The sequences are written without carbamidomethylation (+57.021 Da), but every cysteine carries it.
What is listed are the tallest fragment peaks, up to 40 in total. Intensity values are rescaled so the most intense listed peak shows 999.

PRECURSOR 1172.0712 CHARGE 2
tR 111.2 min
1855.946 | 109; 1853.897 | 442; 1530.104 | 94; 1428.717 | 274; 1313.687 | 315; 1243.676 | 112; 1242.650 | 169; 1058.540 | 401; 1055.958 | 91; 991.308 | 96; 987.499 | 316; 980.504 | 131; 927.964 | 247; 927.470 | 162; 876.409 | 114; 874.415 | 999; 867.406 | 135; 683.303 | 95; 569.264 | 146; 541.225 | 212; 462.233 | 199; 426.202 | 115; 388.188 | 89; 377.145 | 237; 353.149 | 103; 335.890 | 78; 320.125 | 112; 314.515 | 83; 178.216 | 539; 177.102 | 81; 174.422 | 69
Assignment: GFDGIPDNVDAALALPAHSYSGR (fairly confident, 90%)
Chemical formula: C103H155N29O34 | Precursor error: -0.5 ppm | Backbone bonds with an ion: 10 of 22 | Source protein: Vitronectin (VTN, P04004) | Protein positions: 246-268 | Organism: Homo sapiens | Precursor neutral mass: 2342.128 Da | Cleavage: one end was not made by the enzyme | Stretches of unproven order: G1-D3, P6-V9, A12-L13, P16-H18, S19-R23
Ions assigned: y_8 (874.415), y_18 (1853.897), y_10 (1058.540), y_9 (987.499), y_13 (1313.687), y_14 (1428.717), y_18++ iso1 (927.964), b_4 (377.145), int(PDNVD) (541.225), y_12 (1242.650), y_18++ (927.470), y_5 (569.264), b_3 (320.125), a_2 (177.102)

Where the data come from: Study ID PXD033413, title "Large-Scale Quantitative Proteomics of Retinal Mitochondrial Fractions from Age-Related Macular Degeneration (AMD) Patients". Organism(s): Homo sapiens. Recorded for this sample: material: retinal pigment epithelium, organelle-enriched fraction; clinical group: no AMD (Minnesota Grading System stage 1). Digestion protease: trypsin. Recorded on Orbitrap Fusion Lumos.